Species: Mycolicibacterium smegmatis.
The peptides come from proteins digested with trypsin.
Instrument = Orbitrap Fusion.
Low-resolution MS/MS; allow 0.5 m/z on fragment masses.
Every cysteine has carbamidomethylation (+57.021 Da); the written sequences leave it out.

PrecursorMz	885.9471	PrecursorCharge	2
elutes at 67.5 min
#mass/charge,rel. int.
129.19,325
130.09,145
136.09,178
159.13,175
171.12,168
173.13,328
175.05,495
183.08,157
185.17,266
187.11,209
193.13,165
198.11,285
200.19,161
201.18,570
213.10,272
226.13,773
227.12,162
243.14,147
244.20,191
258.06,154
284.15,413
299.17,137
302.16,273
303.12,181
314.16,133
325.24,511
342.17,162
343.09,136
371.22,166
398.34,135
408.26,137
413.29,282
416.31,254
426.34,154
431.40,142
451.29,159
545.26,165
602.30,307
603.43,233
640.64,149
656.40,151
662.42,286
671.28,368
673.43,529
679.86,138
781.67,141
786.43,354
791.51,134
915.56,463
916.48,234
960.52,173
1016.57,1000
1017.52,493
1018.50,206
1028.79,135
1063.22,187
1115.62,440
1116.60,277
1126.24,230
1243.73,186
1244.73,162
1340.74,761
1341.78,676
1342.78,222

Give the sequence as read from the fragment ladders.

The 2+ precursor ion, m/z 885.9471, has neutral mass 1769.880 Da.

y series, C-terminal end first, starting from the mass of water plus a proton (19.018):
y1 175.05: +156.03 = R
y3 416.31: +241.26 = a mass that would fit K/Q + L/I
y4 545.26: +128.95 = E
y5 602.30: +57.04 = G
y6 673.43: +71.13 = A
y7 786.43: +113.00 = L/I
y8 915.56: +129.13 = E
y9 1016.57: +101.01 = T
y10 1115.62: +99.05 = V
y11 1243.73: +128.11 = K/Q
y12 1340.74: +97.01 = P
Subtract the last y ion from the whole peptide (MH+): 430.15 = an unread stretch

b-ion ladder, read starting at the N-terminus, from a single proton (1.007):
b2 201.18: +200.17 = a mass that would fit A + E, or L/I + S, or T + V
b3 302.16: +100.98 = T

Between the cleavages of b 302.16 and y 1340.74, by the precursor mass: 128.99 = E

Putting the steps together: [gap 200.17]TEP(K/Q)VTELAGE[gap 241.26]R. This is not a full sequence. L = Leu or Ile.

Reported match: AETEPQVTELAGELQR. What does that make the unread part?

- AE: calculated 200.080, observed 200.17
- LQ: calculated 241.143, observed 241.26
The peptide's calculated mass is 1769.880 Da.

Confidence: 99%
Marked peaks: 1016.57: y9, 1340.74: y12, 1341.78: y12+i, 201.18: b2, 673.43: y6, 175.05: y1, 1017.52: y9+i, 915.56: y8, 1115.62: y10, 284.15: b3-H2O, 671.28: y12(2+), 786.43: y7, 173.13: a2, 602.30: y5, 413.29: b4-H2O, 1116.60: y10+i, 302.16: b3, 416.31: y3, 916.48: y8+i, 1243.73: y11, 545.26: y4, 1244.73: y11+i, 183.08: b2-H2O, 656.40: b6 or y6-NH3, 398.34: y3-H2O